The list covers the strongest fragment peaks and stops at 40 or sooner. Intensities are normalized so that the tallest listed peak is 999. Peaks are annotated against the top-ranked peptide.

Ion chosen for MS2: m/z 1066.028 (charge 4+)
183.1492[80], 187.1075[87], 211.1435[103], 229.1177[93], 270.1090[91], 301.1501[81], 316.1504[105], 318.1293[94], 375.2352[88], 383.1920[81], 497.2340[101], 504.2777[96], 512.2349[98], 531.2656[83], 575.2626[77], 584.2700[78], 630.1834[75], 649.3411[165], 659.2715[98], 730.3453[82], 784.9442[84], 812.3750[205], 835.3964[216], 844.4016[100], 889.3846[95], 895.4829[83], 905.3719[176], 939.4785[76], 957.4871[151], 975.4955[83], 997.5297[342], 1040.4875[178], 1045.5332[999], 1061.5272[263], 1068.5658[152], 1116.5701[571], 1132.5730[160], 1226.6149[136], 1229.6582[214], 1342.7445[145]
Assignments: 1045.5332 is y9, 1116.5701 is y10, 1061.5272 is precursor-H2O^4, 835.3964 is y7, 1229.6582 is y11, 957.4871 is b10-H2O, 1342.7445 is y12, 316.1504 is int(TDV), 211.1435 is int(LP), 497.2340 is int(PGDNL), 844.4016 is b9-H2O, 512.2349 is int(PEGVE), 659.2715 is int(PEGVEM(ox)), 504.2777 is y4, 318.1293 is b3, 229.1177 is int(VE), 270.1090 is int(PGD), 375.2352 is y3, 187.1075 is int(SV), 975.4955 is b10, 383.1920 is int(PEGV), 183.1492 is int(LP-CO), 584.2700 is int(PGDNLS), 575.2626 is b6
Ranking: {"TTDVTGSVTLPEGVEM(ox)VM(ox)PGDNLSIDVELIAPIAMEESLR": 0.90}
PTMs: oxidation on M16 and oxidation on M18
Formula: C181H302N44O67S3
Explained intensity: 65%
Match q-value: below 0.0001
Neutral mass: 4260.083 Da

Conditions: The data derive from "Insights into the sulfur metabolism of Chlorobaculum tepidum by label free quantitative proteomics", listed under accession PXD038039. Sample source (organism): Chlorobaculum tepidum TLS. The sample: material: whole cell lysate; time: 20 hours post incubation. Protein cleavage by trypsin. Ion dissociation was performed by HCD.